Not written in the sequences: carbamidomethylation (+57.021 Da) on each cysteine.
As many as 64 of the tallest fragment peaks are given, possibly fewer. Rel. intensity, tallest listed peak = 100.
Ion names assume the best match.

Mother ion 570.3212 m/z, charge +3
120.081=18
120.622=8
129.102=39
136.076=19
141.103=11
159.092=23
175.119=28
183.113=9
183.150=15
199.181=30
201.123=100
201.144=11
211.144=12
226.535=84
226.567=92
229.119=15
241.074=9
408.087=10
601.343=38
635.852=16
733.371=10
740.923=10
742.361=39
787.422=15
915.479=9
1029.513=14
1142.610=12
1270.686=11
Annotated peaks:
y1	175.119
y5	601.343
y6	787.422
y7	915.479
y9	1142.610
y10++	635.852
y12++	740.923
b2	229.119
a2	201.123
int(LP-CO)	183.150
int(LP)	211.144
immonium W	159.092
Match: DLPLKLNQWNNVVR
Estimated probability: 0.99
Other possibilities: none in contention
Mods: none | Chemical formula: C77H125N23O21 | Calculated monoisotopic mass: 1707.9420 Da | Mass error: -0.2 ppm | Cleavages seen: 7 of 13 | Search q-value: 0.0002 | Observed mass: 1707.942 Da

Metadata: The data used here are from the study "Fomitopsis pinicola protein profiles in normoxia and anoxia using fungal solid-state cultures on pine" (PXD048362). This one is from Fomitopsis pinicola. The sample was digested using trypsin. Instrument | Orbitrap Exploris 480.